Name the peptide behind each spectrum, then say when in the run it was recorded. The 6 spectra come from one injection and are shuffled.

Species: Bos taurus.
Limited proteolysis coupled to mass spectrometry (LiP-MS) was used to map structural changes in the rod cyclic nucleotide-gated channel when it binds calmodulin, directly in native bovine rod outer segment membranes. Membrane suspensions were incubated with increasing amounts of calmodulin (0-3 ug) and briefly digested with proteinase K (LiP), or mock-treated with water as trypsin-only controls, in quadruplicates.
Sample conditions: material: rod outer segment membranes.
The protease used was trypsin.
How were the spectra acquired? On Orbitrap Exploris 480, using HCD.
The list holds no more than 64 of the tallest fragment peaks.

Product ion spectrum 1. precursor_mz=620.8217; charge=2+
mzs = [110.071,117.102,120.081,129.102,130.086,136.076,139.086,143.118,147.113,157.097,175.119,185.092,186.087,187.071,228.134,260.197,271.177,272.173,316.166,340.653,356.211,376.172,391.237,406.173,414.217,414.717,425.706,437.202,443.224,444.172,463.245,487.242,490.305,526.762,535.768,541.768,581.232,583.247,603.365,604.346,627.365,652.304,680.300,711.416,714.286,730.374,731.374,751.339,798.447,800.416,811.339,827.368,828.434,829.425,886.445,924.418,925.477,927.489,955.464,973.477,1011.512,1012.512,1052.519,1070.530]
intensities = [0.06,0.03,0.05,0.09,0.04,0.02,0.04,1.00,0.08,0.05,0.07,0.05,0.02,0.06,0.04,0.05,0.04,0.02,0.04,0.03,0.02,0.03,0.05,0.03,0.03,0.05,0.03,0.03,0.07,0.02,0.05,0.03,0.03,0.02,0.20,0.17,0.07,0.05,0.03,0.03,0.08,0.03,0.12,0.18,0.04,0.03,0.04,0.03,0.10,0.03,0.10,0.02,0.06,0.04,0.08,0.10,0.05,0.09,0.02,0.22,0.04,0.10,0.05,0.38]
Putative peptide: (+57.02)-LPSGSDHVMLK
Match probability: 0.90
Fragment ions: 147.11 y1 +K, 260.20 y2 +L, 391.24 y3 +M, 490.31 y4 +V, 627.37 y5 +H, 829.43 y7 +SD, 886.45 y8 +G, 973.48 y9 +S, 487.24 y9 2+, 1070.53 y10 +P, 535.77 y10 2+, 751.34 b7, 376.17 b7 2+, 425.71 b8 2+ +V, 129.10 y1-H2O, 130.09 y1-NH3, 955.46 y9-H2O, 1052.52 y10-H2O, 526.76 y10-H2O 2+, 143.12 a1, 157.10 internal-PS-CO, 185.09 internal-PS, 444.17 internal-PSGSD, 581.23 internal-PSGSDH, 110.07 imm(H)
Recorded at 46.7 min

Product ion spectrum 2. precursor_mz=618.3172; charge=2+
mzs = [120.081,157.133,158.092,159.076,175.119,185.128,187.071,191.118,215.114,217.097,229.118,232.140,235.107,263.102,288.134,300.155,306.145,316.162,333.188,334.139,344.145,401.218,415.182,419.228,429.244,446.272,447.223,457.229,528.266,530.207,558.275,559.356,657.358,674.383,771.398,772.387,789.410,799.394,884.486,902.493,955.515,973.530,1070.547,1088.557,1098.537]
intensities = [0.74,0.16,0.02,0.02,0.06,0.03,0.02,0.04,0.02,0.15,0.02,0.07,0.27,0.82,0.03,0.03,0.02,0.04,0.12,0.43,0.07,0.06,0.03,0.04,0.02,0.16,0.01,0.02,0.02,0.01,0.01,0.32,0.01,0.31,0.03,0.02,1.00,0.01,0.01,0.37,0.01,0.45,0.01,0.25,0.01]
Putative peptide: FDAIDDLLTGR
Match probability: 0.99
Fragment ions: 175.12 y1 +R, 232.14 y2 +G, 333.19 y3 +T, 446.27 y4 +L, 559.36 y5 +L, 674.38 y6 +D, 789.41 y7 +D, 902.49 y8 +I, 973.53 y9 +A, 1088.56 y10 +D, 263.10 b2 +FD, 334.14 b3 +A, 447.22 b4 +I, 158.09 y1-NH3, 215.11 y2-NH3, 316.16 y3-NH3, 429.24 y4-NH3, 657.36 y6-NH3, 771.40 y7-H2O, 772.39 y7-NH3, 884.49 y8-H2O, 955.52 y9-H2O, 1070.55 y10-H2O, 235.11 a2, 306.15 a3, 419.23 a4, 157.13 internal-AI-CO, 159.08 internal-TG, 185.13 internal-AI, 187.07 internal-DA, 229.12 internal-ID, 300.16 internal-DAI, 344.15 internal-IDD, 415.18 internal-DAID, 457.23 internal-IDDL, 120.08 imm(F)
Recorded at 107.1 min

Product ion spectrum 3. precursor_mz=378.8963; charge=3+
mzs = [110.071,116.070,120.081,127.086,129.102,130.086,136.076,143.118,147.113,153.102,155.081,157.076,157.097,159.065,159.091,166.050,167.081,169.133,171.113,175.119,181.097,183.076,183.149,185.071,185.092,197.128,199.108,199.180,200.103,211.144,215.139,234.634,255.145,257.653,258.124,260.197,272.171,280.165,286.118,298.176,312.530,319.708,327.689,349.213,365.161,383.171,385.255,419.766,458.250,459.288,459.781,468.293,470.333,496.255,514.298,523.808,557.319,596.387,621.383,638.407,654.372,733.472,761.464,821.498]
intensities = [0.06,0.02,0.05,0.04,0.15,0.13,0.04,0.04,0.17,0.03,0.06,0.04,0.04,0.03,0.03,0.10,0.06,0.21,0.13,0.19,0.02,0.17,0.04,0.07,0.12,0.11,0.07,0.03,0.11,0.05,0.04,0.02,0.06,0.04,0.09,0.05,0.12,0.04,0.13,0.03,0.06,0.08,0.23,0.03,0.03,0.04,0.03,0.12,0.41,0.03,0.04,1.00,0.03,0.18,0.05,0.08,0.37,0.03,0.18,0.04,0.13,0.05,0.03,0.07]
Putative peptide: AQPSIPRPIR
Match probability: 0.95
Fragment ions: 175.12 y1 +R, 385.26 y3 +PI, 638.41 y5 +PR, 319.71 y5 2+, 419.77 y7 2+ +SI, 468.29 y8 2+ +P, 312.53 y8 3+, 200.10 b2 +AQ, 621.38 y5-NH3, 821.50 y7-NH3, 459.29 y8-H2O 2+, 459.78 y8-NH3 2+, 523.81 y9-NH3 2+, 183.08 b2-NH3, 280.17 internal-PSI-H2O, 298.18 internal-PSI
Recorded at 49.6 min

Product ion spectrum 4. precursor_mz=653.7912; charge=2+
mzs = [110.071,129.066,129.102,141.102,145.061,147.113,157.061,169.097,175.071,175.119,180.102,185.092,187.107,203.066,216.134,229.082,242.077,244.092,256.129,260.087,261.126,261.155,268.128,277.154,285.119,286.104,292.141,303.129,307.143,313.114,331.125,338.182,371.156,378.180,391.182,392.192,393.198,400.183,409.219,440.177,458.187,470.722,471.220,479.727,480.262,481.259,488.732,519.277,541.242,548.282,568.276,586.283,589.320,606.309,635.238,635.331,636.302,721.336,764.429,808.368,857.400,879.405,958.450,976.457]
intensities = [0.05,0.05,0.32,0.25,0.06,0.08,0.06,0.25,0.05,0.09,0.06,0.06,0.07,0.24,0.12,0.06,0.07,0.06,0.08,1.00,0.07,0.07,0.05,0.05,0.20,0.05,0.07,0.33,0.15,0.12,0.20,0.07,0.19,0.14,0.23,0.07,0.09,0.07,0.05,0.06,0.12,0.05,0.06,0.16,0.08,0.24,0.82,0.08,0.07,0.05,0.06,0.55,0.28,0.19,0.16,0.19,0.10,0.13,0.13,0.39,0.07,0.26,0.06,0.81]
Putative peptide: SDGAPASDSKPSST
Match probability: 0.99
Fragment ions: 391.18 y4, 519.28 y5 +K, 606.31 y6 +S, 721.34 y7 +D, 808.37 y8 +S, 879.41 y9 +A, 976.46 y10 +P, 488.73 y10 2+, 203.07 b2 +SD, 260.09 b3 +G, 331.13 b4 +A, 958.45 y10-H2O, 479.73 y10-H2O 2+, 242.08 b3-H2O, 313.11 b4-H2O, 175.07 a2, 303.13 a4, 129.07 internal-GA, 141.10 internal-AP-CO, 169.10 internal-AP, 185.09 internal-PS, 216.13 internal-SK, 244.09 internal-DGA, 256.13 internal-PAS, 371.16 internal-PASD, 458.19 internal-PASDS, 586.28 internal-PASDSK
Recorded at 16.1 min

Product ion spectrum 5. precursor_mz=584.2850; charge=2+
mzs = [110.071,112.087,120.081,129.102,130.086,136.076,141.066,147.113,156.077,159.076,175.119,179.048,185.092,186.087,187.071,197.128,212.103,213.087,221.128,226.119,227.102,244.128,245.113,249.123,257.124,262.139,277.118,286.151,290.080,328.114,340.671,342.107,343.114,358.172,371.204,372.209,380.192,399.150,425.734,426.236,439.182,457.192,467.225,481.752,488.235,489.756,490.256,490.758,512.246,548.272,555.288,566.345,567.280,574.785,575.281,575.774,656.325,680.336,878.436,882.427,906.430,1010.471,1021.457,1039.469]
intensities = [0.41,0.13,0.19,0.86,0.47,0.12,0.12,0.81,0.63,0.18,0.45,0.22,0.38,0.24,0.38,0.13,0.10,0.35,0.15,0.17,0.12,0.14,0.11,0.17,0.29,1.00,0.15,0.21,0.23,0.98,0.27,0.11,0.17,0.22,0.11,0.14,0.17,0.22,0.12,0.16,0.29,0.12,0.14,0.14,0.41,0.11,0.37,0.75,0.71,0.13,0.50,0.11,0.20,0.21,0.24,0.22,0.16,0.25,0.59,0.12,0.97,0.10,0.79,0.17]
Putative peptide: REPEAPPEDK
Match probability: 0.98
Fragment ions: 147.11 y1 +K, 262.14 y2 +D, 488.24 y4 +PE, 656.33 y6 +AP, 882.43 y8 +PE, 286.15 b2 +RE, 512.25 b4 +PE, 680.34 b6 +AP, 340.67 b6 2+, 906.43 b8 +PE, 1021.46 b9 +D, 129.10 y1-H2O, 130.09 y1-NH3, 244.13 y2-H2O, 245.11 y2-NH3, 567.28 y5-H2O, 380.19 b7-H2O 2+, 878.44 a8, 575.28 parent-H2O 2+, 575.77 parent-NH3 2+, 439.18 internal-PPED, 112.09 imm(R-NH3)
Recorded at 18.5 min

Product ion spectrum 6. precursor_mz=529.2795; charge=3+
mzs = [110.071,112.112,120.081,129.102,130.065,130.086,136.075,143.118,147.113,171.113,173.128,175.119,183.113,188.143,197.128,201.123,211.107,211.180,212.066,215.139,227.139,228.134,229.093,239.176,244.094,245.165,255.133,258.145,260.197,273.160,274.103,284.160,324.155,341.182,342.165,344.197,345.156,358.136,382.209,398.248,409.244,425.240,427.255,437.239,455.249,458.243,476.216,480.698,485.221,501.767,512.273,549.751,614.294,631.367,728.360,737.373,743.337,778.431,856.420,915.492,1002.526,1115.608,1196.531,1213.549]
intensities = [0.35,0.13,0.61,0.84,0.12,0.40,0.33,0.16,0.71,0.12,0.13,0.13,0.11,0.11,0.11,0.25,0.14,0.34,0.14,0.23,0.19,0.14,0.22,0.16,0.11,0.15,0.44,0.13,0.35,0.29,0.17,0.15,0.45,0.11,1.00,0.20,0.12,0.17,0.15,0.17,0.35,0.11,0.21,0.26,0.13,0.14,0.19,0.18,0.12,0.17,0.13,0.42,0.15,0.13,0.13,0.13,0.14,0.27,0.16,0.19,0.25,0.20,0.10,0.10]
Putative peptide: INNELSHFLEEIK
Match probability: 0.99
Fragment ions: 147.11 y1 +K, 260.20 y2 +I, 631.37 y5 +LEE, 778.43 y6 +F, 915.49 y7 +H, 1002.53 y8 +S, 501.77 y8 2+, 1115.61 y9 +L, 228.13 b2 +IN, 129.10 y1-H2O, 130.09 y1-NH3, 728.36 y12-NH3 2+, 211.11 b2-NH3, 358.14 internal-NNE, 110.07 imm(H), 120.08 imm(F)
Recorded at 112.7 min